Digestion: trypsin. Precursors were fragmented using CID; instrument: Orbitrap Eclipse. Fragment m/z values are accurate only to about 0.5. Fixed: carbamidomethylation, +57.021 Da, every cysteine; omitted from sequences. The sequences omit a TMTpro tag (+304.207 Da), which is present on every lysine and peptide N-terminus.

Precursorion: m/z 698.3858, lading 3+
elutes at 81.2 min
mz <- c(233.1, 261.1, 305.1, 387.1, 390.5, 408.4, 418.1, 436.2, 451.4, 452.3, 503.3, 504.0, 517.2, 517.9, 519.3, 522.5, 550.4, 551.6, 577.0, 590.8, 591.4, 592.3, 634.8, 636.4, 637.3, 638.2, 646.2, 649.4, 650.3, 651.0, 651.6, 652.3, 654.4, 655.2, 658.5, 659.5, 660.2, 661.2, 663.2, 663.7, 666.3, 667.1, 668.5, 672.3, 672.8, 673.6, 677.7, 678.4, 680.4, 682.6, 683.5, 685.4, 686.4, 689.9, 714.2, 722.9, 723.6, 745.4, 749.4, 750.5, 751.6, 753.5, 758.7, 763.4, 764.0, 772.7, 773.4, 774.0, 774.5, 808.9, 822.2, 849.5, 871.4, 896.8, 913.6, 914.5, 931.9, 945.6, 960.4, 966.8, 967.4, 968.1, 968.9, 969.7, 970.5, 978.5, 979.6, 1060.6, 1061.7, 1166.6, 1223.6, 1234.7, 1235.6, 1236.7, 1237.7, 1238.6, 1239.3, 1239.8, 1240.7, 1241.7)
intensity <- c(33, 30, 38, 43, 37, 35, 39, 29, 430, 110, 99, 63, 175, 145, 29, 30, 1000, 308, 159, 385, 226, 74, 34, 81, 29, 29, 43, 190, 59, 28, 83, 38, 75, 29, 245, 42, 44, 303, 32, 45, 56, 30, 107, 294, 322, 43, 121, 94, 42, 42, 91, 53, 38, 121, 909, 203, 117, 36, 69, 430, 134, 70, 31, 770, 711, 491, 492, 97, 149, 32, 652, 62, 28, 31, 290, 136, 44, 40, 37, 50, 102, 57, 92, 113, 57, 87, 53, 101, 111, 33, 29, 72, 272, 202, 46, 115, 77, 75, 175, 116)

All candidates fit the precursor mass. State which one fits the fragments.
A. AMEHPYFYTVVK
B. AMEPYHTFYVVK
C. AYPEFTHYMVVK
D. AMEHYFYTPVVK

Final answer: A, AMEHPYFYTVVK.

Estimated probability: 99%
Assignments: 550.4: y2, 763.4: b10-H2O++, 822.2: b11++, 773.4: b4, 772.7: b10++, 451.4: y1, 750.5: y4, 590.8: b7++, 551.6: y2 isotope, 661.2: y8++, 672.3: b8++, 913.6: y5, 722.9: b9++, 649.4: y3, 517.2: b6++, 914.5: y5 isotope, 751.6: y4 isotope, 452.3: y1 isotope, 1060.6: y6, 636.4: b3, 650.3: y3 isotope, 1223.6: y7, 637.3: b3 isotope